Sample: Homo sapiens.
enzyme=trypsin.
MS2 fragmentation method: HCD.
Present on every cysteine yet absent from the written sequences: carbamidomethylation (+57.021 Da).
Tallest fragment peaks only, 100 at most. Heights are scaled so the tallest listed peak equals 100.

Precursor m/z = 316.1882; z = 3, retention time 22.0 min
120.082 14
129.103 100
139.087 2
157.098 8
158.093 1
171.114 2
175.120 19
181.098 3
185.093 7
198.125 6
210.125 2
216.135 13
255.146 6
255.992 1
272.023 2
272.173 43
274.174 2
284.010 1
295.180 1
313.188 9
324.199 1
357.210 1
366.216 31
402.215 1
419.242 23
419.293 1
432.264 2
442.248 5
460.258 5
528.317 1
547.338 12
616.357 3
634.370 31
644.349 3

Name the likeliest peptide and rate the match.
SKPSKFPR, 98%

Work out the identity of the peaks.
120.082 imm. F; 157.098 b3++; 158.093 y1-NH3; 175.120 y1; 185.093 int. PS; 198.125 b2-H2O; 210.125 y3++; 216.135 b2; 255.146 y2-NH3; 272.173 y2; 274.174 y4++; 295.180 b3-H2O; 313.188 b3; 357.210 y6-H2O++; 366.216 y6++; 402.215 y3-NH3; 419.242 y3; 460.258 int. PSKF; 528.317 b5; 547.338 y4; 616.357 y5-H2O; 634.370 y5